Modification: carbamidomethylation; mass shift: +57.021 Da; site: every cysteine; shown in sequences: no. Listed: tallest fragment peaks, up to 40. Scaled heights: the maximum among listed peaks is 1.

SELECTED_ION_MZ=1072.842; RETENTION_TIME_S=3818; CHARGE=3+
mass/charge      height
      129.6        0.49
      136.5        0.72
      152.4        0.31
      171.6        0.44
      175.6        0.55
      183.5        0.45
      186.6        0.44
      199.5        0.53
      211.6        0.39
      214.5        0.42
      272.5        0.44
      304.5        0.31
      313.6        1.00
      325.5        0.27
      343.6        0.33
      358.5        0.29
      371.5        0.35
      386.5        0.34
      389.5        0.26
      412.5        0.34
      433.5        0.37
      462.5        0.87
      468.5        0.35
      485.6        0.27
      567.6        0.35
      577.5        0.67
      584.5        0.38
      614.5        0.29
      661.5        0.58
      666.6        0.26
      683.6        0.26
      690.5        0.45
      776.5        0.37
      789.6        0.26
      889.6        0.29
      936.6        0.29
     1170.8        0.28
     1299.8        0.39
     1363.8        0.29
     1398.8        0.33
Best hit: DIKEQEVYMGEIPLM[Oxidation]TDNGTFVIN[Deamidated]GTER [50%]; else DIKEQEVYM[Oxidation]GEIPLMTDNGTFVIN[Deamidated]GTER [40%]
Same sequence; the site is what is uncertain.
Protein's organism: Escherichia coli
Precursor neutral mass: 3215.504 Da
Fragment ions (best match): Imm-Y at 136.5; y1 at 175.6; y2 at 304.5; y4 at 462.5; y5 at 577.5; b5 at 614.5; y6 at 690.5; y7 at 789.6; y8 at 936.6

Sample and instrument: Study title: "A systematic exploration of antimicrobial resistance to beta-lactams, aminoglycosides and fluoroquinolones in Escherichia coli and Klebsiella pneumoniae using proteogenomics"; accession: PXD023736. The sample comes from Escherichia coli. Recorded for this sample: material: cell pellet; medium: Mueller-Hinton II broth; time: overnight culture. Enzymatic digestion was performed using trypsin. Instrument: Orbitrap Fusion Lumos; fragmentation: HCD. Fragment m/z values are accurate only to about 0.5.